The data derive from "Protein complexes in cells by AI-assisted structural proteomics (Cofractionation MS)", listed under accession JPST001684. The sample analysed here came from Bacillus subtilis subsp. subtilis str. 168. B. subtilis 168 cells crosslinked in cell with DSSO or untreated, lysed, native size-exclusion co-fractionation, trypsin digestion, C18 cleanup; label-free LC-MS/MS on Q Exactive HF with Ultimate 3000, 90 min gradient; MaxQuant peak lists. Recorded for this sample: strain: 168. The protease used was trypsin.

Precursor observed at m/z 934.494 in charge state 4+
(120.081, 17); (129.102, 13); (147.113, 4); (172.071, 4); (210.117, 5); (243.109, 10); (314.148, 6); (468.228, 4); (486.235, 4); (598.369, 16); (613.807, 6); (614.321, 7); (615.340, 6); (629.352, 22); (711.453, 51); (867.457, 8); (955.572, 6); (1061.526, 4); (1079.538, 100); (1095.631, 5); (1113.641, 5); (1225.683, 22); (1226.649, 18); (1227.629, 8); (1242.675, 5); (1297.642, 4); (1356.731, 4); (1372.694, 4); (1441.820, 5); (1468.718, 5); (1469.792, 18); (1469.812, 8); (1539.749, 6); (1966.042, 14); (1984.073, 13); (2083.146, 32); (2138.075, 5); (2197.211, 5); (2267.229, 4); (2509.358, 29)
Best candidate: RNITILPFSAENIKPGMTVIAGNAFPDTHPEIE[Methyl]K - 0.45 or RNITILPFSAENIKPGMTVIAGNAFPDTHPE[Methyl]IEK - 0.45 or anything else - 0.10
Neutral mass: 3733.947 Da
Fragment ions (top candidate):
| m/z | ion |
|---|---|
| 120.081 | imm F |
| 129.102 | y1-H2O |
| 147.113 | y1 |
| 172.071 | internal GN |
| 243.109 | internal AGN |
| 314.148 | internal AGNA |
| 486.235 | internal PGMTV |
| 598.369 | b5 |
| 613.807 | y10++ |
| 629.352 | y5 |
| 711.453 | b6 |
| 867.457 | y7 |
| 955.572 | b8 |
| 1061.526 | y9-H2O |
| 1079.538 | y9 |
| 1095.631 | b10-H2O |
| 1113.641 | b10 |
| 1242.675 | b11 |
| 1297.642 | y11 |
| 1356.731 | b12 |
| 1441.820 | a13 |
| 1468.718 | y13 |
| 1469.812 | b13 |
| 1539.749 | y14 |
| 1966.042 | b18-H2O |
| 1984.073 | b18 |
| 2083.146 | b19 |
| 2138.075 | y20 |
| 2509.358 | b24 |